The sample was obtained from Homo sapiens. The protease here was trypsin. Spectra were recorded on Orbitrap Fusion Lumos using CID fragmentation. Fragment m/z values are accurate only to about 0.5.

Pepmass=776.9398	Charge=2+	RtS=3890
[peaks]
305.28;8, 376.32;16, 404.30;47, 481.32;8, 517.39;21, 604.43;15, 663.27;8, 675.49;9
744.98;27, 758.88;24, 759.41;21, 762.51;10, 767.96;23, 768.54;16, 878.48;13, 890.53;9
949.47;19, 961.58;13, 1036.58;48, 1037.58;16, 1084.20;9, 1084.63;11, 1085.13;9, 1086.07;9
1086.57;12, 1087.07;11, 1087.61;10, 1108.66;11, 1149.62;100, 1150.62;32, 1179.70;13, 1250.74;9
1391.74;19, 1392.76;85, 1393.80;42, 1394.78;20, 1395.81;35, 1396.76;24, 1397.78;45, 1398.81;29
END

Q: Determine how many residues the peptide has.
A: A total of 12 residues.

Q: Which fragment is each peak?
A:
mz,ion
663.27,y_6
878.48,y_8
949.47,y_9
1036.58,y_10
1149.62,y_11
404.30,b_1
517.39,b_2
604.43,b_3
675.49,b_4
762.51,b_5
890.53,b_6
961.58,b_7
1108.66,b_8
1179.70,b_9
1250.74,b_10
376.32,a_1
767.96,parent-H2O++
1037.58,y_10 iso1
1150.62,y_11 iso1

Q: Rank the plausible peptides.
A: (tmtpro)-VLSASQAFAAQR (very strong, 99%)

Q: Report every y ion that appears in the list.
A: y6, y8, y9, y10 and y11.

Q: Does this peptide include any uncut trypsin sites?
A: Zero.